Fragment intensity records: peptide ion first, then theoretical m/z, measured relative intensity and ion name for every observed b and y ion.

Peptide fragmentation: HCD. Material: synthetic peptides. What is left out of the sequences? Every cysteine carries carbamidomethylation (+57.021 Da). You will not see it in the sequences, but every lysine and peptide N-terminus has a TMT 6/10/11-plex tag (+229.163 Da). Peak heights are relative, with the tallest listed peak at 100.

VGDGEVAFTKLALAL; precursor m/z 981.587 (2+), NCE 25
[1633.936, 3%] "y14"
[1461.888, 16%] "y12"
[1275.824, 4%] "y10"
[1176.755, 5%] "y9"
[1105.718, 3%] "y8"
[1004.525, 5%] "b8"
[958.650, 6%] "y7"
[916.040, 100%] "b14++"
[880.522, 94%] "b13++"
[857.602, 3%] "y6"
[857.457, 3%] "b7"
[823.980, 44%] "b12++"
[788.961, 12%] "y13++"
[788.461, 26%] "b11++"
[786.419, 6%] "b6"
[731.919, 9%] "b10++"
[687.351, 6%] "b5"
[501.287, 49%] "b3"
[386.260, 2%] "b2"
[329.239, 11%] "b1"

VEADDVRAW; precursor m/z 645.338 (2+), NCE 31
[961.437, 10%] "y8"
[858.441, 6%] "b6"
[832.395, 6%] "y7"
[761.358, 1%] "y6"
[759.372, 100%] "b5"
[646.331, 15%] "y5"
[644.345, 20%] "b4"
[543.293, 4%] "b8++"
[531.304, 91%] "y4"
[529.318, 5%] "b3"
[507.775, 16%] "b7++"
[458.281, 7%] "b2"
[432.235, 2%] "y3"
[329.239, 7%] "b1"
[276.134, 4%] "y2"
[205.097, 3%] "y1"

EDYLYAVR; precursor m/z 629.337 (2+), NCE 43
[984.488, 11%] "b6"
[913.450, 35%] "b5"
[899.462, 13%] "y7"
[784.435, 50%] "y6"
[750.387, 84%] "b4"
[637.303, 79%] "b3"
[621.372, 7%] "y5"
[508.288, 10%] "y4"
[474.240, 91%] "b2"
[359.213, 17%] "b1"
[345.224, 11%] "y3"
[274.187, 9%] "y2"
[175.119, 100%] "y1"

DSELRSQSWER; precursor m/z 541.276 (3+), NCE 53
[948.465, 2%] "y7"
[792.363, 15%] "y6"
[705.331, 4%] "y5"
[674.356, 11%] "b4"
[639.315, 2%] "y10++"
[577.273, 14%] "y4"
[561.272, 66%] "b3"
[531.278, 4%] "y8++"
[523.277, 3%] "b7++"
[490.241, 8%] "y3"
[459.248, 3%] "b6++"
[432.229, 50%] "b2"
[415.732, 8%] "b5++"
[345.197, 54%] "b1"
[304.162, 12%] "y2"
[175.119, 100%] "y1"

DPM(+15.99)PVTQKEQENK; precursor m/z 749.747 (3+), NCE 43
[1462.827, 2%] "y8"
[1233.720, 2%] "y6"
[876.462, 9%] "y5"
[829.978, 20%] "y10++"
[747.420, 11%] "y4"
[731.917, 9%] "y8++"
[681.393, 7%] "y7++"
[619.361, 10%] "y3"
[617.364, 4%] "y6++"
[589.285, 5%] "b3"
[490.319, 18%] "y2"
[442.250, 13%] "b2"
[376.276, 14%] "y1"
[345.197, 100%] "b1"

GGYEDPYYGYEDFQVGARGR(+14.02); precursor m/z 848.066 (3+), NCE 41
[1231.547, 1%] "b9"
[1174.525, 2%] "b8"
[1011.462, 8%] "b7"
[904.511, 3%] "y8"
[896.426, 3%] "y15++"
[848.399, 6%] "b6"
[766.368, 1%] "y13++"
[757.443, 1%] "y7"
[751.346, 100%] "b5"
[636.319, 24%] "b4"
[629.384, 3%] "y6"
[530.316, 5%] "y5"
[510.273, 3%] "y9++"
[507.276, 25%] "b3"
[473.294, 3%] "y4"
[452.759, 23%] "y8++"
[402.257, 1%] "y3"
[379.225, 3%] "y7++"
[344.213, 16%] "b2"
[315.196, 3%] "y6++"
[287.192, 10%] "b1"
[265.662, 2%] "y5++"
[246.156, 6%] "y2"
[237.151, 1%] "y4++"
[189.135, 7%] "y1"

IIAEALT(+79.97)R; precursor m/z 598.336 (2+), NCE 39
[840.539, 19%] "b6"
[727.455, 73%] "b5"
[656.418, 100%] "b4"
[527.375, 32%] "b3"
[456.338, 44%] "b2"
[343.254, 91%] "b1"
[175.119, 79%] "y1"

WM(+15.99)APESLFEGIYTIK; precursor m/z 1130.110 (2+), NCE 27
[1696.936, 7%] "y13"
[1669.813, 7%] "b12"
[1625.899, 24%] "y12"
[1336.645, 16%] "b9"
[1207.602, 10%] "b8"
[1199.687, 20%] "y8"
[1060.533, 21%] "b7"
[947.449, 7%] "b6"
[923.576, 39%] "y6"
[860.417, 17%] "b5"
[753.471, 42%] "y4"
[634.322, 73%] "b3"
[590.407, 35%] "y3"
[563.285, 27%] "b2"
[489.360, 27%] "y2"
[416.250, 32%] "b1"
[376.276, 100%] "y1"

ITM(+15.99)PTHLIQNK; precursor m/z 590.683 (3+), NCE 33
[981.604, 5%] "y6"
[926.497, 4%] "b6"
[844.545, 21%] "y5"
[789.438, 12%] "b5"
[731.461, 52%] "y4"
[640.865, 4%] "b9++"
[618.377, 54%] "y3"
[590.356, 100%] "y8++"
[576.836, 15%] "b8++"
[520.294, 35%] "b7++"
[491.306, 14%] "y6++"
[490.319, 25%] "y2"
[463.752, 55%] "b6++"
[376.276, 12%] "y1"
[343.254, 3%] "b1"